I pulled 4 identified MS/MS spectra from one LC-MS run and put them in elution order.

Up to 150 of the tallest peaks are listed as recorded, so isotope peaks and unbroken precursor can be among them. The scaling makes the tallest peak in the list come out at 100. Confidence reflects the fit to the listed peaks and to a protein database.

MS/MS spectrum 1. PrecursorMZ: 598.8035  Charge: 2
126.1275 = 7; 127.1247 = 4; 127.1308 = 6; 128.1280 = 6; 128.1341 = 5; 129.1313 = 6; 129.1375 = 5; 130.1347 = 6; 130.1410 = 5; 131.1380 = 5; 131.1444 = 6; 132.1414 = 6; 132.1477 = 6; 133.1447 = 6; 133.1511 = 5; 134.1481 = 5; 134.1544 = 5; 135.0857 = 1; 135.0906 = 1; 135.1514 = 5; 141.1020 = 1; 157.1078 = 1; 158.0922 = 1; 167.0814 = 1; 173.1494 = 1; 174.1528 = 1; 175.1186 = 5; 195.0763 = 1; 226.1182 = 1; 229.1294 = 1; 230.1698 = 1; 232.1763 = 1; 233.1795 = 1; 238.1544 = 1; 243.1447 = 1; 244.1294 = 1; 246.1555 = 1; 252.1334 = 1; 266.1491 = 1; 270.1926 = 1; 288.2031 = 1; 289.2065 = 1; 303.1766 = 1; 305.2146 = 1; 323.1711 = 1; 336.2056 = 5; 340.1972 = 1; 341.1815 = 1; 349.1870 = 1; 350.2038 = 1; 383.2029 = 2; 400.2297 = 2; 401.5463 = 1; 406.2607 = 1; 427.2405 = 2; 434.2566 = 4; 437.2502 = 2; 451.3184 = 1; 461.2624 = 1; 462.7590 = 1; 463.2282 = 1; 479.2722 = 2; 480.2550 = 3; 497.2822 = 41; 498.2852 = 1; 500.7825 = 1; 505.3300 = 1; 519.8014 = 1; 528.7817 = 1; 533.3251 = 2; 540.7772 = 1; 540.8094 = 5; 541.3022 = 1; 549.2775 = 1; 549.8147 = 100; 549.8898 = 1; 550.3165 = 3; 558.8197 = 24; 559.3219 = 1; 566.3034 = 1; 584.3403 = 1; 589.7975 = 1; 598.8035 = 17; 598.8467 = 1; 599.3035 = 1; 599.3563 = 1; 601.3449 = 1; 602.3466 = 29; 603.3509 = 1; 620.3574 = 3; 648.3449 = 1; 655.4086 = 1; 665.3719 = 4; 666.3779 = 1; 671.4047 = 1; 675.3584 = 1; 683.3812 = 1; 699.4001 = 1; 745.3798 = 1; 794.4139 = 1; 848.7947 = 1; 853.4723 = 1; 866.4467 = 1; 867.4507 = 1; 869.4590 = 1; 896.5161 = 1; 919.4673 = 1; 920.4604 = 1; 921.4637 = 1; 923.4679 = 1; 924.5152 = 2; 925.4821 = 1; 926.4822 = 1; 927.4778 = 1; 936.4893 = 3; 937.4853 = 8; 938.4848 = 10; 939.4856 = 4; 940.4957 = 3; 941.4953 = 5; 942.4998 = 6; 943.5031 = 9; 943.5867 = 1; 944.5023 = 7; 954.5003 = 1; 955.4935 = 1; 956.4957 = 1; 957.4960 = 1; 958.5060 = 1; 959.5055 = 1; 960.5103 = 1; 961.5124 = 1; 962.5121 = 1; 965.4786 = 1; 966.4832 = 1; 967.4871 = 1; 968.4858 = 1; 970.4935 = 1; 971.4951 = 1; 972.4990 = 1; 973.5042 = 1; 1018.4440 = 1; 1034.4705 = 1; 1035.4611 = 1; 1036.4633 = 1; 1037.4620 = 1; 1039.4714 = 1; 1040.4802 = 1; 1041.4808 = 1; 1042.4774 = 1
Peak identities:
ion	m/z
y1	175.12
y2	246.16
y3	303.18
y4	400.23
y5	497.28
b1	434.26
b2	533.33
y1-18	157.11
y1-17	158.09
y2-17	229.13
y4-17	383.20
y5-17	480.26
y6-98	566.30
y7-98	665.37
b3-98	602.35
b4-98	699.40
b6-98	853.47
b7-98	924.52
a1	406.26
a2	505.33
p-98(2+)	549.81
p-18(2+)	589.80
p(2+)	598.80
internal PGA	226.12
internal PPG	252.13
internal PPGA	323.17
cleaved tag	305.21
tag reporter	126.13
tag reporter	127.12
tag reporter	127.13
tag reporter	128.13
tag reporter	128.13
tag reporter	129.13
tag reporter	129.14
tag reporter	130.13
tag reporter	130.14
tag reporter	131.14
tag reporter	131.14
tag reporter	132.14
tag reporter	132.15
tag reporter	133.14
tag reporter	133.15
tag reporter	134.15
tag reporter	134.15
tag reporter	135.15
y5 13C	498.29
p-98(2+) 13C	550.32
p(2+) 13C	599.30
b3-98 13C	603.35
y7-98 13C	666.38
Peptide call: (+304.21)-EVS(+79.97)PPGAR
Match probability: 99%
Mods: a TMTpro tag on the N-terminus and phosphorylation on S3
Molecular formula: C42[13C]7H83N12[15N]2O18P
Error: +0.1 ppm
Bond coverage: 7 of 7
Protein's organism: Homo sapiens

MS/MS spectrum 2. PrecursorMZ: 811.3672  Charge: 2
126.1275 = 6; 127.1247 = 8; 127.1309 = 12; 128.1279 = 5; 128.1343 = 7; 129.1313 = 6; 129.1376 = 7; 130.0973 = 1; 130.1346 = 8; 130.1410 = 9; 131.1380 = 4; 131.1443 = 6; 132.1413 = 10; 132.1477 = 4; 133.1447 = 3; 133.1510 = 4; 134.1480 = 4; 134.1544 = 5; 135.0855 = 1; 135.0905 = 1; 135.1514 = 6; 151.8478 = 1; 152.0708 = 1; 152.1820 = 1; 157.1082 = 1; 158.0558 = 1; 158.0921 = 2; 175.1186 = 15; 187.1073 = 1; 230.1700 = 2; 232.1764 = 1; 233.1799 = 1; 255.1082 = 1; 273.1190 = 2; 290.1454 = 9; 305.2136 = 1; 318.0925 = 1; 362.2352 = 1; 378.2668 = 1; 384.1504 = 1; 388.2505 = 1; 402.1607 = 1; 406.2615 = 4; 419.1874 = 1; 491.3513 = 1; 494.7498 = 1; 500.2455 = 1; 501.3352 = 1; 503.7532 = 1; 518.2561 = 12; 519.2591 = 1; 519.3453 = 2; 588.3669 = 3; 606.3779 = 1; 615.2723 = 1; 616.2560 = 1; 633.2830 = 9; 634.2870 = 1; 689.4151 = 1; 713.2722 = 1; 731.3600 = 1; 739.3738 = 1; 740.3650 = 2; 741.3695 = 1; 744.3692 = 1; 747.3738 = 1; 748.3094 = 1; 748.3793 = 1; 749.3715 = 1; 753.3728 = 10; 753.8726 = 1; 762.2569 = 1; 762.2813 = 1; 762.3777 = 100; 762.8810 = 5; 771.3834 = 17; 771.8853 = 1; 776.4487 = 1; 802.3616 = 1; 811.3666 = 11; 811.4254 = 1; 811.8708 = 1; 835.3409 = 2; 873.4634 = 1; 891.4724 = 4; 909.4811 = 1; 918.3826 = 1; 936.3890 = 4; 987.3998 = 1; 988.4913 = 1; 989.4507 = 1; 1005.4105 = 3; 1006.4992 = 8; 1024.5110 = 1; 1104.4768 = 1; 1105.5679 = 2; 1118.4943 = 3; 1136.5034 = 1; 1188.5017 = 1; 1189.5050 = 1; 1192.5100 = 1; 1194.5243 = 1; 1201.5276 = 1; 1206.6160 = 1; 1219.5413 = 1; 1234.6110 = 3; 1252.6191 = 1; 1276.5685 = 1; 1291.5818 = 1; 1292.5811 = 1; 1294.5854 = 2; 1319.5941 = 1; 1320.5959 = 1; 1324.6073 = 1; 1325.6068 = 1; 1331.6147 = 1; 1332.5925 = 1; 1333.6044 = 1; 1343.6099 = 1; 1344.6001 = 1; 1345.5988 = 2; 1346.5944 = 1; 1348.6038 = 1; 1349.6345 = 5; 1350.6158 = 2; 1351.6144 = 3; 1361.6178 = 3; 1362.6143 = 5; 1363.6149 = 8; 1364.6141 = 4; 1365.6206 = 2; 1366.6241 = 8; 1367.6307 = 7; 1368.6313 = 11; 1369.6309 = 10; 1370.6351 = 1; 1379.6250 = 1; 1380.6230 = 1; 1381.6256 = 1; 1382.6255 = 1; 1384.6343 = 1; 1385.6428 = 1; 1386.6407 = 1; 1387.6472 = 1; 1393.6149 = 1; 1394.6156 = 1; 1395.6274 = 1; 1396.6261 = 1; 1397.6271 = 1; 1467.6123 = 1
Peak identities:
ion	m/z
y1	175.12
y2	290.15
y3	419.19
y4	518.26
y5	633.28
y6	748.31
y7	835.34
y8	936.39
b1	406.26
b2	519.35
b6	989.45
b7	1104.48
b9	1332.59
y1-18	157.11
y1-17	158.09
y2-17	273.12
y3-17	402.16
y4-18	500.25
y5-18	615.27
y5-17	616.26
y8-18	918.38
y9-98	1005.41
y10-98	1118.49
b2-18	501.34
b3-98	588.37
b4-98	689.42
b5-98	776.45
b6-98	891.47
b7-98	1006.50
b8-98	1105.57
b9-98	1234.61
b10-98	1349.63
a1	378.27
a2	491.35
p-98(2+)	762.38
p-18(2+)	802.36
p(2+)	811.37
internal SDD	318.09
cleaved tag	305.21
tag reporter	126.13
tag reporter	127.12
tag reporter	127.13
tag reporter	128.13
tag reporter	128.13
tag reporter	129.13
tag reporter	129.14
tag reporter	130.13
tag reporter	130.14
tag reporter	131.14
tag reporter	131.14
tag reporter	132.14
tag reporter	132.15
tag reporter	133.14
tag reporter	133.15
tag reporter	134.15
tag reporter	134.15
tag reporter	135.15
y4 13C	519.26
y5 13C	634.29
p-98(2+) 13C	762.88
p(2+) 13C	811.87
b9 13C	1333.60
Peptide call: (+304.21)-TLS(+79.97)TSDDVEDR
Match probability: 98%
Mods: a TMTpro tag on the N-terminus and phosphorylation on S3
Molecular formula: C56[13C]7H106N15[15N]2O30P
Error: -0.4 ppm
Bond coverage: 10 of 10
Protein's organism: Homo sapiens

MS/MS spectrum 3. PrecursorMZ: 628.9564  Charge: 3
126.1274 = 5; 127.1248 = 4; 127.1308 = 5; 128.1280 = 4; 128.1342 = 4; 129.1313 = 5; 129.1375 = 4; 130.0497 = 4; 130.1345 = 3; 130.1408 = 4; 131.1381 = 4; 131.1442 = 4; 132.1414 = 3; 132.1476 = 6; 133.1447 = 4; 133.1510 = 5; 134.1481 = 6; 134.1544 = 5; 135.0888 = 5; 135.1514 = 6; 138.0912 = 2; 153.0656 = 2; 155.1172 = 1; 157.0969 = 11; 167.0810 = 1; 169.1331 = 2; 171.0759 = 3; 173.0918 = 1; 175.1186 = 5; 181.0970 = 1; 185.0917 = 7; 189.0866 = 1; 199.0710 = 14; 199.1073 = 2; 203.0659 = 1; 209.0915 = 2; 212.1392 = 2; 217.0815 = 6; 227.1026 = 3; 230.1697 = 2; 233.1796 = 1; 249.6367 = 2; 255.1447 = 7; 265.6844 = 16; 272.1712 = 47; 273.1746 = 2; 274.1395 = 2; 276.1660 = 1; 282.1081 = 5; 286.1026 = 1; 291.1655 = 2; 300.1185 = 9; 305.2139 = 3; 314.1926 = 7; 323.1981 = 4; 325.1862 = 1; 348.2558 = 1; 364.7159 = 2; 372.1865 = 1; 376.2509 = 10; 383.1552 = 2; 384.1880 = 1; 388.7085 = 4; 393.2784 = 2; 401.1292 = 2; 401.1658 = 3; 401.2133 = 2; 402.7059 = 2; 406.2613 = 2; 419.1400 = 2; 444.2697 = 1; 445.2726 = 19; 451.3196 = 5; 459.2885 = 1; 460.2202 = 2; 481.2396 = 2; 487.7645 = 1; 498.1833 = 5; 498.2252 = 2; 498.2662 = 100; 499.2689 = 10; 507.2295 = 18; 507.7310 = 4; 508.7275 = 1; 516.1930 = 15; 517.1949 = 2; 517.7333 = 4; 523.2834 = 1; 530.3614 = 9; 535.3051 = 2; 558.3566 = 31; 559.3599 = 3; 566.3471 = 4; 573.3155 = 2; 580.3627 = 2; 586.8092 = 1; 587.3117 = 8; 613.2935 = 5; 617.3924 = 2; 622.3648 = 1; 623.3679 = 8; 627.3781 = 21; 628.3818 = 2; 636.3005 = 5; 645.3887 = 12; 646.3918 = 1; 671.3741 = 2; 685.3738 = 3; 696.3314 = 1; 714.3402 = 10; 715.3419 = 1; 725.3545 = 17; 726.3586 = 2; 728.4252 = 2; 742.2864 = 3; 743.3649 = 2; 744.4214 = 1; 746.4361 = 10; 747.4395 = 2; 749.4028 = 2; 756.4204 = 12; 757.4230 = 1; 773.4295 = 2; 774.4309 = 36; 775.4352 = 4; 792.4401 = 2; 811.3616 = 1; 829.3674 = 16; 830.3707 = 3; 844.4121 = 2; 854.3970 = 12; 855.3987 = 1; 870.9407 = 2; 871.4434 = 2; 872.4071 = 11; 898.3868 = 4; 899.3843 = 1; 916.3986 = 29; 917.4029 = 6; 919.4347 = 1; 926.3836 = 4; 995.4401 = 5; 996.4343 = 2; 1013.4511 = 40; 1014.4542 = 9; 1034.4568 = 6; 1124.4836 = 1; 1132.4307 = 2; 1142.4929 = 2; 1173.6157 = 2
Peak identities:
ion	m/z
y1	175.12
y2	272.17
y3	401.21
y4	498.27
y4(2+)	249.64
y5	613.29
y6	714.34
y7	829.37
y8	916.40
y9	1013.45
y9(2+)	507.23
y10	1142.49
b1	376.25
b4	743.36
b5	872.41
y2-17	255.14
y3-17	384.19
y4-17	481.24
y6-18	696.33
y7-18	811.36
y8-18	898.39
y9-18	995.44
y9-18(2+)	498.23
y10-18	1124.48
b2-98	445.27
b3-98	558.36
b4-98	645.39
b4-18	725.35
b5-98	774.43
b5-18	854.40
a1	348.26
a5	844.41
internal PS-28	157.10
internal PS-18	167.08
internal PS	185.09
internal SE-28	189.09
internal SE-18	199.07
internal EP-28	199.11
internal SD	203.07
internal EP-18	209.09
internal SE	217.08
internal EP	227.10
internal PSD-18	282.11
internal PSD	300.12
internal SEPS	401.17
internal SDTD	419.14
internal PSDTD	516.19
cleaved tag	305.21
tag reporter	126.13
tag reporter	127.12
tag reporter	127.13
tag reporter	128.13
tag reporter	128.13
tag reporter	129.13
tag reporter	129.14
tag reporter	130.13
tag reporter	130.14
tag reporter	131.14
tag reporter	131.14
tag reporter	132.14
tag reporter	132.15
tag reporter	133.14
tag reporter	133.15
tag reporter	134.15
tag reporter	134.15
tag reporter	135.15
y2 13C	273.17
y4 13C	499.27
y9(2+) 13C	507.73
internal PSDTD 13C	517.19
b3-98 13C	559.36
b4-98 13C	646.39
y6 13C	715.34
b4-18 13C	726.36
b5-98 13C	775.44
y7 13C	830.37
b5-18 13C	855.40
y8-18 13C	899.38
y8 13C	917.40
y9 13C	1014.45
Peptide call: (+304.21)-AS(+79.97)ISEPSDTDPEPR
Match probability: 99%
Mods: a TMTpro tag on the N-terminus and phosphorylation on S2
Molecular formula: C69[13C]7H123N18[15N]2O33P
Error: -0.0 ppm
Bond coverage: 11 of 13
Protein's organism: Homo sapiens

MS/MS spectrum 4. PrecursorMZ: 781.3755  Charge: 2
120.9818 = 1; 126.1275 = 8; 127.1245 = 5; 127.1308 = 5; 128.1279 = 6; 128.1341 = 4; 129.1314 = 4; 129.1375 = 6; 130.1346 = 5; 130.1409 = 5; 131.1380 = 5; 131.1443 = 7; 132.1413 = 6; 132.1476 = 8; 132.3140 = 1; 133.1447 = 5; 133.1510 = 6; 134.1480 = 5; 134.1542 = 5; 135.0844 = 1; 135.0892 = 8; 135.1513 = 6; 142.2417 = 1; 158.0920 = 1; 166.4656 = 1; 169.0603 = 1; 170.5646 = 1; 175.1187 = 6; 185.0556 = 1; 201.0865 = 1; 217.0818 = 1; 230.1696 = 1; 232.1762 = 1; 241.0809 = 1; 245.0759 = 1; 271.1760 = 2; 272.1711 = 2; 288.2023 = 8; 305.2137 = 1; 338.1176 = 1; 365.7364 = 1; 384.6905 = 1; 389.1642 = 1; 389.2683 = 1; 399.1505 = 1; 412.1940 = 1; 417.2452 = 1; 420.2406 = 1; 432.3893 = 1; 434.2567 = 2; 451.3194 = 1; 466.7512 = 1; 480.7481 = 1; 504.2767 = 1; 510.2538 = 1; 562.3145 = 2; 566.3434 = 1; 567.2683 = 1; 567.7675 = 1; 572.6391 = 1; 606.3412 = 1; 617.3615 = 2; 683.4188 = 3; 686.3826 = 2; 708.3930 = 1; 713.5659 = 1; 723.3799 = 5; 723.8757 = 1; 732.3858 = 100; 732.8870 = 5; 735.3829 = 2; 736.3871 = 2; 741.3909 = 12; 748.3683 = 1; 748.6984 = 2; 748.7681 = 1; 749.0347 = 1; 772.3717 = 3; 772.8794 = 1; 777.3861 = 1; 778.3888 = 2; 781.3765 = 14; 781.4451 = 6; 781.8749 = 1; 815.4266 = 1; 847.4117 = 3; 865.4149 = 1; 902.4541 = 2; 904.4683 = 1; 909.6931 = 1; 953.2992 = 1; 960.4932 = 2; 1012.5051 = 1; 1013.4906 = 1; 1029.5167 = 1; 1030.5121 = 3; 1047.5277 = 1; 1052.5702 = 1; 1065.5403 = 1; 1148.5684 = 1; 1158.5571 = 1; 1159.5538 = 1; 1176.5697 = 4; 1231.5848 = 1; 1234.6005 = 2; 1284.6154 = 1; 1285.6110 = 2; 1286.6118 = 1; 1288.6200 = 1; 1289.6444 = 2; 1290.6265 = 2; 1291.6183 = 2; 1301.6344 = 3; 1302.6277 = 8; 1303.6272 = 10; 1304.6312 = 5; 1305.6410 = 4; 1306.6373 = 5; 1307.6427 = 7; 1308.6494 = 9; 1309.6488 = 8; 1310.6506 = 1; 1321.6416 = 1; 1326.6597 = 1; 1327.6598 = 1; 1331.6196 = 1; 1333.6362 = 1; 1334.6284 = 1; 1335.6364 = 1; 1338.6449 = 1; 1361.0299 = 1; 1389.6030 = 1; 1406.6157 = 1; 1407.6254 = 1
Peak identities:
ion	m/z
y1	175.12
y2	288.20
y3	417.25
y4	504.28
y5	617.36
b1	434.26
b2	562.31
b4	778.39
y1-17	158.09
y2-17	271.18
y6-98	686.38
y7-98	815.43
y8-98	902.45
y9-98	1030.51
b5-98	847.41
b6-98	960.49
b7-98	1047.53
b8-98	1176.57
b9-98	1289.64
p-98(2+)	732.39
p-18(2+)	772.37
p(2+)	781.38
internal SE	217.08
cleaved tag	305.21
tag reporter	126.13
tag reporter	127.12
tag reporter	127.13
tag reporter	128.13
tag reporter	128.13
tag reporter	129.13
tag reporter	129.14
tag reporter	130.13
tag reporter	130.14
tag reporter	131.14
tag reporter	131.14
tag reporter	132.14
tag reporter	132.15
tag reporter	133.14
tag reporter	133.15
tag reporter	134.15
tag reporter	134.15
tag reporter	135.15
p-98(2+) 13C	732.89
p-18(2+) 13C	772.88
p(2+) 13C	781.87
Peptide call: (+304.21)-EQSES(+79.97)LSELR
Match probability: 98%
Mods: a TMTpro tag on the N-terminus and phosphorylation on S5
Molecular formula: C55[13C]7H106N15[15N]2O27P
Error: +0.5 ppm
Bond coverage: 8 of 9
Protein's organism: Homo sapiens

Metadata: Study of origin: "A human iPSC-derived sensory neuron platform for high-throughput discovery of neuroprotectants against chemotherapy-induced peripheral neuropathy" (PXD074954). Sample from Homo sapiens. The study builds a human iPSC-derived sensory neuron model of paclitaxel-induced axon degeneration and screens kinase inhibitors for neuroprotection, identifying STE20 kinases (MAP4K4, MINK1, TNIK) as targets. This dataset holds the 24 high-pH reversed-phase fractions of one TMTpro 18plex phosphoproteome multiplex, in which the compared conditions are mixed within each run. Conditions of this sample: run type: fraction series; extract: Fe-NTA phosphopeptide enrichment; fraction: 17. Digestion enzyme: trypsin. For these measurements the instrument was Orbitrap Ascend and fragmentation was done by HCD.